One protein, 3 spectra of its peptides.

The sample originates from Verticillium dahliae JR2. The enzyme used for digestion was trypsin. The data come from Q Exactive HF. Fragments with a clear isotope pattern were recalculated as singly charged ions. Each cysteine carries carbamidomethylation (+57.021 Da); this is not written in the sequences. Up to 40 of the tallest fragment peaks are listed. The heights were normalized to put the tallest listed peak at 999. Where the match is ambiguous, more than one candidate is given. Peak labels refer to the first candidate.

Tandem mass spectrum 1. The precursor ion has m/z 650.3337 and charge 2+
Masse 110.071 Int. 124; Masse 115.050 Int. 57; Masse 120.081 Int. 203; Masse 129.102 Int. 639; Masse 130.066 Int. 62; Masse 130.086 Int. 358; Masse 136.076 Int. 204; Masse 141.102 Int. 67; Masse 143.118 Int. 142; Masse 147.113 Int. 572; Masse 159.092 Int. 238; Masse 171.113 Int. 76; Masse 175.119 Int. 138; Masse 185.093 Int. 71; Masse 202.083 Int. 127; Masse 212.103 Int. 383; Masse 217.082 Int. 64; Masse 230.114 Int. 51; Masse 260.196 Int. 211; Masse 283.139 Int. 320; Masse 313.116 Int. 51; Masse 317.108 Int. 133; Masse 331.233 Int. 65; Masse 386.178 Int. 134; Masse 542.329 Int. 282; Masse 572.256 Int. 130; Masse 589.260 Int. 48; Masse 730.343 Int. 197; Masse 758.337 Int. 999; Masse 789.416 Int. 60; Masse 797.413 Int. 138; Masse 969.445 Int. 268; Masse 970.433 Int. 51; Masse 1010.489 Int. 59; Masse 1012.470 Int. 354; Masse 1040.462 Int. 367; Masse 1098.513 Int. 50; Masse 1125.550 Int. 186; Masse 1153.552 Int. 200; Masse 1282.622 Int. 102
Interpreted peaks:
- 758.337: b5
- 129.102: y1-H2O
- 147.113: y1
- 212.103: PN internal
- 1040.462: b8
- 130.086: y1-NH3
- 1012.470: a8
- 283.139: PNA internal
- 542.329: y5
- 159.092: imm W
- 260.196: y2
- 1153.552: b9
- 730.343: a5
- 1125.550: a9
- 386.178: b3
- 572.256: b4
- 331.233: y3
Sequences that fit:
1. NRDWWPNALK (prob. 0.99)

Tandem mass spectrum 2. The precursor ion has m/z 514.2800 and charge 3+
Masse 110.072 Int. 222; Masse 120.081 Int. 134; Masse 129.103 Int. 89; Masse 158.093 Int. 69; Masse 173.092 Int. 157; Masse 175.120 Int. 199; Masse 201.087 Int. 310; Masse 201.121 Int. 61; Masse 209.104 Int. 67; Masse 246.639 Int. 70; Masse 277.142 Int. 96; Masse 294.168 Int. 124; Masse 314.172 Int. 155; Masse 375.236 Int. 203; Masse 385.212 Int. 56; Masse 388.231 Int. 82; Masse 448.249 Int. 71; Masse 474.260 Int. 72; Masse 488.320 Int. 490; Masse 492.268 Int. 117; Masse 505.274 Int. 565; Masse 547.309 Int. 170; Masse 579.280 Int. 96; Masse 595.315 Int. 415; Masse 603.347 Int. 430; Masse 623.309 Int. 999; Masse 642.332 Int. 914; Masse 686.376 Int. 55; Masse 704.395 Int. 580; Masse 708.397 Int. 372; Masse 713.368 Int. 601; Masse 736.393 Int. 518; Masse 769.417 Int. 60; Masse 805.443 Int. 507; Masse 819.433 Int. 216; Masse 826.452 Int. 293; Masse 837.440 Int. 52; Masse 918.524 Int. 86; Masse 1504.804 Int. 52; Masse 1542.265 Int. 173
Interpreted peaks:
- 623.309: b5
- 704.395: y6
- 736.393: b6
- 805.443: y7
- 488.320: y4
- 603.347: y5
- 595.315: a5
- 708.397: a6
- 110.072: imm H
- 819.433: b7-H2O
- 375.236: y3
- 175.120: y1
- 294.168: b2
- 492.268: b4
- 277.142: b2-NH3
- 918.524: y8
- 474.260: b4-H2O
- 246.639: b4^2
- 158.093: y1-NH3
- 837.440: b7
Sequences that fit:
1. HRPTMLTTDLSLR (prob. 0.99)

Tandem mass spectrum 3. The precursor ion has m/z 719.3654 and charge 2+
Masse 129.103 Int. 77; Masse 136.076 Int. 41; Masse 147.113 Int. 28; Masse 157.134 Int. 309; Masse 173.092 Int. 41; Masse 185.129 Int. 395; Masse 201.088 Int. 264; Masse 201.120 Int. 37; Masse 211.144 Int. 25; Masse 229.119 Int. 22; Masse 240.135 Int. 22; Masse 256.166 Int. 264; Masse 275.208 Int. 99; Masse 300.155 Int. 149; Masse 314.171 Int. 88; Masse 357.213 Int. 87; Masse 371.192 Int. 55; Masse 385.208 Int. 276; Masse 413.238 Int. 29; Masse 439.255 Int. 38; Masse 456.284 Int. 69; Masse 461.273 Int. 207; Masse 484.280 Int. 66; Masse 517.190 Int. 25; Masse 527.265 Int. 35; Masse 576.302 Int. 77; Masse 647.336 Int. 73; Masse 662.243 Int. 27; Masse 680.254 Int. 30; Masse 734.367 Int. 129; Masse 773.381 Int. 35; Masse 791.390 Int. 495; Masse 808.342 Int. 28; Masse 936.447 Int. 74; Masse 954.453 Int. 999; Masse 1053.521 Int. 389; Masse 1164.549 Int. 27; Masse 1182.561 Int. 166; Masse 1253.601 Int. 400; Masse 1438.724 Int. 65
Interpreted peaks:
- 954.453: y9
- 791.390: b8
- 1253.601: y12
- 185.129: b2
- 1053.521: y10
- 157.134: a2
- 385.208: b4
- 256.166: b3
- 201.088: AE internal
- 461.273: y4
- 1182.561: y11
- 300.155: AEV internal
- 734.367: y7
- 275.208: y2
- 314.171: LAE internal
- 357.213: a4
- 576.302: y5
- 129.103: y1-H2O
- 936.447: y9-H2O
- 647.336: b6
- 456.284: a5
- 484.280: b5
- 173.092: AE-CO internal
- 136.076: imm Y
- 527.265: y10^2
- 773.381: b8-H2O
- 413.238: LAEV internal
- 147.113: y1
- 1164.549: y11-H2O
- 229.119: EV internal
Sequences that fit:
1. ALAEVYGSADGEKK (prob. 0.99)

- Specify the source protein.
  Catalase-peroxidase (katG, A0A2J8CR15).

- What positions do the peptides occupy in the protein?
  NRDWWPNALK (23-32), HRPTMLTTDLSLR (384-396), ALAEVYGSADGEKK (717-730).

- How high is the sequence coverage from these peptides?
  Coverage by residue: 37 of 762 (5%).